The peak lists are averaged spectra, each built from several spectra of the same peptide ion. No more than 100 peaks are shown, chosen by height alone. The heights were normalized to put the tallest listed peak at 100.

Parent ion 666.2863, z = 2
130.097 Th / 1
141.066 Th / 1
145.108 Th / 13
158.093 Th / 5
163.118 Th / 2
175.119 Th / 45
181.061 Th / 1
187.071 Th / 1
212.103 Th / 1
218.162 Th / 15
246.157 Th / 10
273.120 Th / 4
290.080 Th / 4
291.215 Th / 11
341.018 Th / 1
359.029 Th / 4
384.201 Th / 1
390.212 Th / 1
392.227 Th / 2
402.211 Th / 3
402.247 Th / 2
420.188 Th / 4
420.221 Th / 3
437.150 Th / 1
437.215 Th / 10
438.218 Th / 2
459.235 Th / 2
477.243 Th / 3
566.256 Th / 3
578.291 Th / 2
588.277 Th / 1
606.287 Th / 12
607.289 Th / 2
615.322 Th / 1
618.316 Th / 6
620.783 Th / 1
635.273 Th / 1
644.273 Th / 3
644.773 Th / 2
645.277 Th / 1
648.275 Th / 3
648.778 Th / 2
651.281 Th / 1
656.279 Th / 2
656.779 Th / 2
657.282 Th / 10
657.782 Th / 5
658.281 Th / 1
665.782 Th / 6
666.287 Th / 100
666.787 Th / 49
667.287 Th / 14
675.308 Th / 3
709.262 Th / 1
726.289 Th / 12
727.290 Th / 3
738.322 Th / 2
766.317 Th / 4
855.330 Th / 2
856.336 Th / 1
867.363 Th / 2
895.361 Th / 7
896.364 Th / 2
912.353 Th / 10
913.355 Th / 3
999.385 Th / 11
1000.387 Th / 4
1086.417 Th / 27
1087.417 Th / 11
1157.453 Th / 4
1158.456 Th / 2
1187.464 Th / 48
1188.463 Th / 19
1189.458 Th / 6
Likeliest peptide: (+144.10)-TSSGEC(+57.02)EFDR
Est. probability: 99%
Calculated mass: 1330.5581 Da
Matched intensity: 77%
Matched peaks: 145.108 -> whole tag, 158.093 -> y1-NH3, 175.119 -> y1, 187.071 -> int(GE), 218.162 -> a1, 246.157 -> b1, 273.120 -> y2-NH3, 290.080 -> int(EC(+57.02)), 392.227 -> a3, 402.211 -> b3-H2O, 420.188 -> y3-NH3, 420.221 -> b3, 437.150 -> int(C(+57.02)EF), 437.215 -> y3, 438.218 -> y3 13C, 459.235 -> b4-H2O, 477.243 -> b4, 566.256 -> y4, 578.291 -> a5, 588.277 -> b5-H2O, 606.287 -> b5, 607.289 -> b5 13C, 657.282 -> parent-H2O²⁺, 657.782 -> parent-H2O²⁺ 13C, 658.281 -> parent-H2O²⁺ 13C2, 666.287 -> parent²⁺, 666.787 -> parent²⁺ 13C, 667.287 -> parent²⁺ 13C2, 709.262 -> y5-NH3, 726.289 -> y5, 727.290 -> y5 13C, 738.322 -> a6, 766.317 -> b6, 855.330 -> y6, 856.336 -> y6 13C, 867.363 -> a7, 895.361 -> b7, 896.364 -> b7 13C, 912.353 -> y7, 913.355 -> y7 13C, 999.385 -> y8, 1000.387 -> y8 13C, 1086.417 -> y9, 1087.417 -> y9 13C, 1157.453 -> b9, 1158.456 -> b9 13C

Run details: The sample under study is from Plasmodium falciparum. Fragmentation: HCD.